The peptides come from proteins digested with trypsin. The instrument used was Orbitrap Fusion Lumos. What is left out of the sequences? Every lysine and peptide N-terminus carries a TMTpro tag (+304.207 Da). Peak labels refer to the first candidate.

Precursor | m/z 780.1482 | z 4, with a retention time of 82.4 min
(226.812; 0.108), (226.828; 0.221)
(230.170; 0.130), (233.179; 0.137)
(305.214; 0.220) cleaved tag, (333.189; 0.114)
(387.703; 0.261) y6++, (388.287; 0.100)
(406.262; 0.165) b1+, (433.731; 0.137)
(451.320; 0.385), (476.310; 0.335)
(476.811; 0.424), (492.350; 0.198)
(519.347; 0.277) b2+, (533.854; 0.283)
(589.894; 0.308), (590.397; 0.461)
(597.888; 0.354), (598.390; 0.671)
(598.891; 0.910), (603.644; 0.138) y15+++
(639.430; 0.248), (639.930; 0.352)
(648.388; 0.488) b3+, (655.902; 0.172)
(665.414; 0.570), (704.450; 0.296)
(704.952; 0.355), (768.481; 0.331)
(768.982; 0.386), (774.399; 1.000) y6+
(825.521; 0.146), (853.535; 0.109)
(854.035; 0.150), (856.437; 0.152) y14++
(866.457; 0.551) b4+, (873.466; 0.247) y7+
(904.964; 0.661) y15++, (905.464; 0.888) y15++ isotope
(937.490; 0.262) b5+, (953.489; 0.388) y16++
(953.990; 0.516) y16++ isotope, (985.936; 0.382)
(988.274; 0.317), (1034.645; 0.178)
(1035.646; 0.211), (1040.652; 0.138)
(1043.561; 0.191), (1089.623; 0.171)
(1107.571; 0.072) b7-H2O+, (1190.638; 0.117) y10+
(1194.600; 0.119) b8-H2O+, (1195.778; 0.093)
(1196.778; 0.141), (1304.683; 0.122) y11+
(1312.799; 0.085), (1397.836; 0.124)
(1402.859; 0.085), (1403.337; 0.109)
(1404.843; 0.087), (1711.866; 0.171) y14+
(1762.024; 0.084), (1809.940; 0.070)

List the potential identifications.
TLEW[Dioxidation]ATSSPPPFYNFAVVPHVHER 90%

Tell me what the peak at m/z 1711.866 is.
Ion: y14+. m/z: 1711.866. Corresponds to the last 14 residues (PFYNFAVVPHVHER), charge 1+.